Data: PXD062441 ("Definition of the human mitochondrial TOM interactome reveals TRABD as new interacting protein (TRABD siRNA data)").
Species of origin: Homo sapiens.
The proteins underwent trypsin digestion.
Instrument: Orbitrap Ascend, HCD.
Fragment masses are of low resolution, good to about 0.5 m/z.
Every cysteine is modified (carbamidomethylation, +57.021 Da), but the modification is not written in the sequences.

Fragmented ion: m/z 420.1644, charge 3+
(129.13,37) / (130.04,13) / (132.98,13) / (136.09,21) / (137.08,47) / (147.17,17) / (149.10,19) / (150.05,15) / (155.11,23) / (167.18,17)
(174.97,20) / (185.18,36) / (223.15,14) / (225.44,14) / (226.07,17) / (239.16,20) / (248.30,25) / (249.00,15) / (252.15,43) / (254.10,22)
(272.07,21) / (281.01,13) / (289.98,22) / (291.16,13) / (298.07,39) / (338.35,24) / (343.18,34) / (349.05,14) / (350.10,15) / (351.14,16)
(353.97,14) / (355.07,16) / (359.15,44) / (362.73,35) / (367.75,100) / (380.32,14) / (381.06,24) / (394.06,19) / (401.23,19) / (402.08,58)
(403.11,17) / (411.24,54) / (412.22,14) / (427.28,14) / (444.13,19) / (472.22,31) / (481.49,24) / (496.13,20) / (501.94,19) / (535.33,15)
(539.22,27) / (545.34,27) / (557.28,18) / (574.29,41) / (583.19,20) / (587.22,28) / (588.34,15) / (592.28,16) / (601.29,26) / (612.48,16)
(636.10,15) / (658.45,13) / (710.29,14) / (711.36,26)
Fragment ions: y1 +R[Label:13C(6)15N(4)] (185.18) | y3 +GT (343.18) | y4 +E (472.22) | y5 +E (601.29) | y8^2 +ECA (481.49) | b2 +HC (298.07) | b4 +EC (587.22) | b6^2 +AE (394.06)
Match: HCECAEEGTR[Label:13C(6)15N(4)], probability 0.70
Measured neutral mass: 1257.471 Da